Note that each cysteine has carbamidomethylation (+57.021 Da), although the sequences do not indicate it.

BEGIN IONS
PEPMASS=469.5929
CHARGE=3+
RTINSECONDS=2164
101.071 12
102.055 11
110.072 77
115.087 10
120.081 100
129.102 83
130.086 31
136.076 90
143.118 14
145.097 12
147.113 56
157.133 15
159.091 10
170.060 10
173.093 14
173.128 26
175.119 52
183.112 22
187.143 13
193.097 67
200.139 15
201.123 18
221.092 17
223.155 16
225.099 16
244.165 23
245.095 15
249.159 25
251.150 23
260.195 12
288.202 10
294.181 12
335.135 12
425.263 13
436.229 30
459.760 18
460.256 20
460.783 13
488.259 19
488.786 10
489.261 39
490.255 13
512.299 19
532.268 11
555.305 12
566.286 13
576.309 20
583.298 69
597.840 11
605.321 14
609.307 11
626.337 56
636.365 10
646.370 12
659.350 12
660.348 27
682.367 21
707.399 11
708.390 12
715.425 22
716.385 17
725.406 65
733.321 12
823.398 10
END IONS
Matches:
- HLANFVVNSHIR: 0.99
Modifications: none; Elemental formula: C63H99N21O16; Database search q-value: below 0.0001; Protein match: DNA replication licensing factor MCM2 (A0A7M7LQN2); Taxon: Nasonia vitripennis; Precursor neutral mass: 1405.757 Da; Residues the ladder does not order: H1-L2, A3-N4
Annotation: 175.119 [y1 +R], 288.202 [y2 +I], 425.263 [y3 +H], 512.299 [y4 +S], 626.337 [y5 +N], 725.406 [y6 +V], 251.150 [b2 +HL], 436.229 [b4 +AN], 583.298 [b5 +F], 682.367 [b6 +V], 609.307 [y5-NH3], 707.399 [y6-H2O], 223.155 [a2], 555.305 [a5], 460.256 [NFVV internal], 110.072 [H immonium], 120.081 [F immonium]

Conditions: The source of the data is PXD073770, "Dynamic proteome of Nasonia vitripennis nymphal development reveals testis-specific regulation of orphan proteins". The sample analysed here came from Nasonia vitripennis. The protein sample was treated with trypsin for digestion. Recorded on Q Exactive HF.